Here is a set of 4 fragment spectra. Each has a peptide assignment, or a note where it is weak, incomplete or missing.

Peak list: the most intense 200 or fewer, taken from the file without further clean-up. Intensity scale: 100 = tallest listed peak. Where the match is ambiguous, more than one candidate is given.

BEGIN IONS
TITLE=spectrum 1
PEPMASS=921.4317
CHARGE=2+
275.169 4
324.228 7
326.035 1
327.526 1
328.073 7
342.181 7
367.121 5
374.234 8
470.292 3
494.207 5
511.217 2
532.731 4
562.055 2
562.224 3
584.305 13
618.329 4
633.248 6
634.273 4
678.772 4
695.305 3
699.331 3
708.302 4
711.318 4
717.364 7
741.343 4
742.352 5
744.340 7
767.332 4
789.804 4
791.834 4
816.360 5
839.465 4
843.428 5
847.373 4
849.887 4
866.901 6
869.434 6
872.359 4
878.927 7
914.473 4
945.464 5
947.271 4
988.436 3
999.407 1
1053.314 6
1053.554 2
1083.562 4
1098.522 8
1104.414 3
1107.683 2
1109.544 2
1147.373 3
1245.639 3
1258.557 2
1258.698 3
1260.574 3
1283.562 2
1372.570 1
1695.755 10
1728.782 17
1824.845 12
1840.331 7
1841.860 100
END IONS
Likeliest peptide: LPLMEC[Carbamidomethyl]VQMTQDVQK with a sodium ion in place of a proton (+21.982 Da); the site is not settled (very likely)
Taxon: Mus musculus
Matched peaks: 275.17 [y2], 374.23 [y3], 1098.52 [y9], 1258.56 [y10], 816.36 [y13++], 1728.78 [y14], 324.23 [b3], 584.31 [b5], 744.34 [b6], 1695.76 [b14], 1841.86 [precursor], 342.18 [internal-PLM], 367.12 [internal-TQD[Cation:Na]]

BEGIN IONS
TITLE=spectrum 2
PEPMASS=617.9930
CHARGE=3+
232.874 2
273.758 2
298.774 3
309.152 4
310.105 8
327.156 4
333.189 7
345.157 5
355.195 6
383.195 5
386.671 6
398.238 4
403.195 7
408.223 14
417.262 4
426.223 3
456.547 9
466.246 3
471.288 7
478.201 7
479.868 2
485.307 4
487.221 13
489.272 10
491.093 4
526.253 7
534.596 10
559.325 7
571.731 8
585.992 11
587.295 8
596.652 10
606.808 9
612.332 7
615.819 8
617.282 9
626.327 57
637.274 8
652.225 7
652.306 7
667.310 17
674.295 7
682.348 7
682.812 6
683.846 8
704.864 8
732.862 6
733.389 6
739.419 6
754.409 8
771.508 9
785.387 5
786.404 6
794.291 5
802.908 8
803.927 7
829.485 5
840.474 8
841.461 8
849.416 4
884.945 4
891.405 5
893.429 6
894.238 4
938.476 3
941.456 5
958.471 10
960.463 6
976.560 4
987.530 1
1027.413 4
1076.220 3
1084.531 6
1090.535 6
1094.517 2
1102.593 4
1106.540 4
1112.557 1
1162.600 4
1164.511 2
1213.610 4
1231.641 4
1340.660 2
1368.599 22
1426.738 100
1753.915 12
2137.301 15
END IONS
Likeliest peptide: no reliable match

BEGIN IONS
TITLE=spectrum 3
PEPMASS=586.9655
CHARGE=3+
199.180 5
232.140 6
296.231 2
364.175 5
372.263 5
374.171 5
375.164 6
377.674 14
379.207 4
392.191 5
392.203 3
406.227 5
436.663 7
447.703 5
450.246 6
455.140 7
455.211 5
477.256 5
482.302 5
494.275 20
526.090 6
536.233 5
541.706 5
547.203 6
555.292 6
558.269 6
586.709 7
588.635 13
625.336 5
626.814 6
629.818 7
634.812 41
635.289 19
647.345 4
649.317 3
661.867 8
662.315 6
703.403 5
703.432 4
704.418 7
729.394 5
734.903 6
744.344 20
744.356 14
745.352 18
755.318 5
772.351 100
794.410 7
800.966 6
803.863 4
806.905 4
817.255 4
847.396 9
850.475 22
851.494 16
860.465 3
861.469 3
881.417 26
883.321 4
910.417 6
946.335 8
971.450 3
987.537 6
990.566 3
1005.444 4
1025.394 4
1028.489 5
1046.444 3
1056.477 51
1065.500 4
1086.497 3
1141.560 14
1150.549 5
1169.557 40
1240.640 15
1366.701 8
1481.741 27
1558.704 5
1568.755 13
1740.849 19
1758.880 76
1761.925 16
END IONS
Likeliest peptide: FREW[Oxidation]HHFLVVNMK (likely)
Matched peaks: 392.19 [y3], 703.40 [y6], 850.48 [y7], 987.54 [y8], 494.28 [y8++], 635.29 [b4], 772.35 [b5], 455.21 [b6++], 1056.48 [b7], 1169.56 [b8], 634.81 [b9++], 1481.74 [b11], 806.91 [b12++], 375.16 [y3-NH3], 755.32 [b5-NH3], 377.67 [b5-H2O++], 744.36 [a5], 1141.56 [a8], 1758.88 [precursor]

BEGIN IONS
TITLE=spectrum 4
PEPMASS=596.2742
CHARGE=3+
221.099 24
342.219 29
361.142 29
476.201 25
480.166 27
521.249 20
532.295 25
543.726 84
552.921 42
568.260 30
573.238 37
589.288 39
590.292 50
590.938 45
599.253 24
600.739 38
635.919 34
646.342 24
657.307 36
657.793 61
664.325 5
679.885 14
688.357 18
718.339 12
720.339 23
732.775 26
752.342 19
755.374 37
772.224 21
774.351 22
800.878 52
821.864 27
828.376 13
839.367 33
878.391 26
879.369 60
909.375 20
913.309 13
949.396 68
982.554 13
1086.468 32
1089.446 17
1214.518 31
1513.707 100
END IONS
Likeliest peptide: WSSIVQHAC[Carbamidomethyl]ELEGDR (near certain)
Error: -5.4 ppm; Backbone bonds with an ion: 9 of 14; Taxon: Mus musculus
Matched peaks: 476.20 [y4], 589.29 [y5], 718.34 [y6], 949.40 [y8], 1086.47 [y9], 543.73 [y9++], 1214.52 [y10], 657.31 [y11++], 1513.71 [y13], 800.88 [y14++], 599.25 [y10-NH3++]

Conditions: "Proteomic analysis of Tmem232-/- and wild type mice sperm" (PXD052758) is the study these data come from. Material from Mus musculus was analysed. Proteolysis was carried out with trypsin. Source instrument: timsTOF Pro. Peaks come from MaxQuant's processed lists, in which most multiply charged fragments are given as 1+.